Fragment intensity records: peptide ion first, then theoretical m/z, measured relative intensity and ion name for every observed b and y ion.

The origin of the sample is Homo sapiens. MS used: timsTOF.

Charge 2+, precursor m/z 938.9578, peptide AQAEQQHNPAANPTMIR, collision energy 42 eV
peak 528.241 / 78 = b5
peak 617.344 / 81 = y5
peak 656.300 / 81 = b6
peak 731.387 / 87 = y6
peak 793.359 / 78 = b7
peak 802.424 / 51 = y7
peak 907.402 / 75 = b8
peak 970.514 / 79 = y9
peak 1075.492 / 70 = b10
peak 1084.557 / 88 = y10
peak 1221.616 / 100 = y11
peak 1260.572 / 63 = b12

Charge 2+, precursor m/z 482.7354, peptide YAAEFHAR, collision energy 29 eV
peak 235.108 / 11 = b2
peak 246.156 / 12 = y2
peak 306.145 / 13 = b3
peak 383.215 / 23 = y3
peak 530.283 / 46 = y4
peak 659.326 / 10 = y5
peak 730.363 / 100 = y6
peak 790.352 / 6 = b7
peak 801.400 / 40 = y7

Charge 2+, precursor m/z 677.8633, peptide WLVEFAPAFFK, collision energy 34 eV
peak 294.181 / 17 = y2
peak 300.171 / 69 = b2
peak 399.239 / 18 = b3
peak 441.250 / 21 = y3
peak 528.282 / 31 = b4
peak 609.340 / 94 = y5
peak 675.350 / 40 = b5
peak 680.377 / 83 = y6
peak 746.387 / 51 = b6
peak 827.445 / 100 = y7
peak 956.488 / 45 = y8
peak 1055.556 / 40 = y9
peak 1168.640 / 46 = y10

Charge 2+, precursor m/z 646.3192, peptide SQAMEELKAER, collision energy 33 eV
peak 216.098 / 51 = b2
peak 287.135 / 42 = b3
peak 304.162 / 63 = y2
peak 375.199 / 72 = y3
peak 418.175 / 42 = b4
peak 503.294 / 100 = y4
peak 616.378 / 21 = y5
peak 676.261 / 68 = b6
peak 745.420 / 44 = y6
peak 874.463 / 44 = y7
peak 1005.503 / 73 = y8
peak 1076.541 / 46 = y9

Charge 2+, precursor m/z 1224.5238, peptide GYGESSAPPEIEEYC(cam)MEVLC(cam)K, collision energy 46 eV
peak 581.220 / 96 = b6
peak 648.339 / 63 = y5
peak 652.257 / 87 = b7
peak 749.310 / 86 = b8
peak 939.410 / 33 = y7
peak 1088.490 / 37 = b11
peak 1217.532 / 70 = b12
peak 1231.516 / 100 = y9
peak 1699.738 / 78 = y13

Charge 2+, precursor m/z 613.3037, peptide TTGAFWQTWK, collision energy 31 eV
peak 203.103 / 85 = b2
peak 260.124 / 59 = b3
peak 333.192 / 42 = y2
peak 434.240 / 100 = y3
peak 478.230 / 28 = b5
peak 562.298 / 66 = y4
peak 748.378 / 17 = y5
peak 792.367 / 30 = b7
peak 893.415 / 26 = b8
peak 895.446 / 72 = y6
peak 966.483 / 34 = y7
peak 1023.505 / 68 = y8
peak 1079.495 / 32 = b9
peak 1124.552 / 60 = y9

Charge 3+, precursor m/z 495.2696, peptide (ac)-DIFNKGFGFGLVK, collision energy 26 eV
peak 246.181 / 55 = y2
peak 282.181 / 100 = y5 2+
peak 416.287 / 46 = y4
peak 620.377 / 41 = y6
peak 767.445 / 35 = y7
peak 824.466 / 51 = y8
peak 864.425 / 45 = b7

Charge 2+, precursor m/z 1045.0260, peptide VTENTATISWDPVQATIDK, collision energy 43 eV
peak 375.224 / 85 = y3
peak 444.209 / 46 = b4
peak 547.309 / 24 = y5
peak 616.294 / 54 = b6
peak 675.367 / 34 = y6
peak 830.425 / 38 = b8
peak 871.488 / 31 = y8
peak 986.515 / 52 = y9
peak 1172.595 / 42 = y10
peak 1259.627 / 100 = y11
peak 1473.758 / 41 = y13
peak 1544.796 / 33 = y14

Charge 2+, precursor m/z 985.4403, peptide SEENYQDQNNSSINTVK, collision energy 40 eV
peak 246.181 / 100 = y2
peak 346.124 / 98 = b3
peak 347.229 / 72 = y3
peak 461.272 / 51 = y4
peak 574.356 / 72 = y5
peak 623.231 / 28 = b5
peak 661.388 / 80 = y6
peak 748.420 / 65 = y7
peak 751.289 / 99 = b6
peak 862.463 / 39 = y8
peak 866.316 / 28 = b7
peak 976.506 / 49 = y9
peak 994.375 / 73 = b8
peak 1108.418 / 86 = b9
peak 1219.591 / 51 = y11
peak 1347.650 / 90 = y12
peak 1396.525 / 49 = b12
peak 1510.713 / 30 = y13

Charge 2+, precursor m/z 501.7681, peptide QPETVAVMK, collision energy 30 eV
peak 278.153 / 90 = y2
peak 377.222 / 60 = y3
peak 448.259 / 100 = y4
peak 547.327 / 55 = y5
peak 648.375 / 64 = y6
peak 725.383 / 41 = b7
peak 777.417 / 80 = y7
peak 856.423 / 48 = b8
peak 874.470 / 48 = y8